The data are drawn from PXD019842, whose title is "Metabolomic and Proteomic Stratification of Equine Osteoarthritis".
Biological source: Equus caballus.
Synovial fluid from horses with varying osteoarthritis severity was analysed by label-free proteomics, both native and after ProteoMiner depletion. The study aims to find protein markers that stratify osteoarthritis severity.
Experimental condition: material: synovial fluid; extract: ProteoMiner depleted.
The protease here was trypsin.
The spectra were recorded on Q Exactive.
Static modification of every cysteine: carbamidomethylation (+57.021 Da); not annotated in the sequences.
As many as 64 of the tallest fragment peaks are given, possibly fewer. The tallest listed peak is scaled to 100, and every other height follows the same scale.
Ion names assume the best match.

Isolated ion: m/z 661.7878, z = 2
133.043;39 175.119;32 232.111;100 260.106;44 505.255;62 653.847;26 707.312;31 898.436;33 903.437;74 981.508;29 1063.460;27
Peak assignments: 175.119 [y1 +R], 505.255 [y4 +AVC], 707.312 [y6 +SN[+0.9840]], 903.437 [y8 +PV], 1063.460 [y9 +C], 260.106 [b2 +CV], 133.043 [a1], 232.111 [a2]
Rank 1: CVCPVSN[+0.9840]AVCR (high, 98%)
Precursor mass error: +2.5 ppm
Backbone bonds with an ion: 5 of 10
From protein: EGF-containing fibulin-like extracellular matrix protein 1 (EFEMP1, F6PVG3)
Species: Equus caballus
Measured neutral mass: 1321.561 Da
Residues whose order the peaks leave open: C1-V2, P4-V5, S6-N7, A8-C10